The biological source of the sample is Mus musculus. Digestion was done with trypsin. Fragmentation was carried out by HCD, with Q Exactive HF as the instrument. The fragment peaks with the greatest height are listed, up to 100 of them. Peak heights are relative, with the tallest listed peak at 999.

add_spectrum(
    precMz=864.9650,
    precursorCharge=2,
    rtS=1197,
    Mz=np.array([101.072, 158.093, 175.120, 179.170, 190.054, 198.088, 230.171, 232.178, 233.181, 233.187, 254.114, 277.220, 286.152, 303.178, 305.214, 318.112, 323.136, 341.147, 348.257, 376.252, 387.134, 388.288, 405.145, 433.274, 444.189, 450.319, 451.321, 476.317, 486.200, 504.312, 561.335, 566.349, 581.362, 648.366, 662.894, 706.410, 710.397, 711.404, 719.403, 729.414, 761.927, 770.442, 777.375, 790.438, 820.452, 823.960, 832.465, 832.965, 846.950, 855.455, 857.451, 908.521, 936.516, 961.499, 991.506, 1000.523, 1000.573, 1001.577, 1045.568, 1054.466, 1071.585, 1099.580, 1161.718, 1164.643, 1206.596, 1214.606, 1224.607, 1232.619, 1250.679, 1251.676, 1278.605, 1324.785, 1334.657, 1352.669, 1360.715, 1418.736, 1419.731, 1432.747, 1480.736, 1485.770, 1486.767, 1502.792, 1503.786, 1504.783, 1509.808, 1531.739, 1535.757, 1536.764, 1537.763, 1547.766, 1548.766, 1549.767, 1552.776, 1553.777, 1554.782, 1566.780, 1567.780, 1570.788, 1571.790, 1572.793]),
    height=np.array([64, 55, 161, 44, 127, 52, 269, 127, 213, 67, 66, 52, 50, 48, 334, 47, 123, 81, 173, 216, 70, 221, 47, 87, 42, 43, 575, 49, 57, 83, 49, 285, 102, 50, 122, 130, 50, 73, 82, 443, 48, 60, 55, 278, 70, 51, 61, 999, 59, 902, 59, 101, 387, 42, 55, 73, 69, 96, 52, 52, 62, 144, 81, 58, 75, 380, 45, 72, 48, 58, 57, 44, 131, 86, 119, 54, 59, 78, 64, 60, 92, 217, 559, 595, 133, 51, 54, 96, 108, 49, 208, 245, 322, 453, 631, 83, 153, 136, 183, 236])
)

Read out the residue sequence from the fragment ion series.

Precursor m/z 864.9650 at 2+ works out to 1727.915 Da neutral mass.

The y ladder begins at 19.018 (water plus a proton) and is read from the C-terminus:
y1 451.321: +432.303 = K(+304.21)
y2 566.349: +115.028 = D
y3 729.414: +163.065 = Y
y4 1161.718: +432.304 = K(+304.21)
y5 1324.785: +163.067 = Y
From the last y ion up to MH+: 404.14 = a gap (residues unknown)

Here is the b series, read from the N-terminus and starting from a proton (1.007):
b1 190.054: +189.047 = M(+15.99) with the terminal +42.01
b2 318.112: +128.058 = Q
b3 405.145: +87.033 = S
b(n) 1278.605: +873.460 = a gap (residues unknown)
How far from the last b ion to MH+ minus water? 432.31 = K(+304.21)

The peptide that matches is [Acetyl]-M[Oxidation]QSYK[TMTpro]YDK[TMTpro], with a calculated mass of 1727.905 Da.

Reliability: 99%
Interpreted peaks: 451.32 [y1], 566.35 [y2], 729.41 [y3], 1161.72 [y4], 581.36 [y4++], 1324.79 [y5], 662.89 [y5++], 706.41 [y6++], 770.44 [y7++], 190.05 [b1], 318.11 [b2], 405.15 [b3], 1278.61 [b7], 711.40 [y3-H2O], 761.93 [y7-NH3++], 254.11 [b2-CH4SO], 341.15 [b3-CH4SO], 387.13 [b3-H2O], 936.52 [b5-CH4SO], 1099.58 [b6-CH4SO], 1214.61 [b7-CH4SO], 832.97 [precursor-CH4SO++], 101.07 [Q immonium], 305.21 [cleaved tag]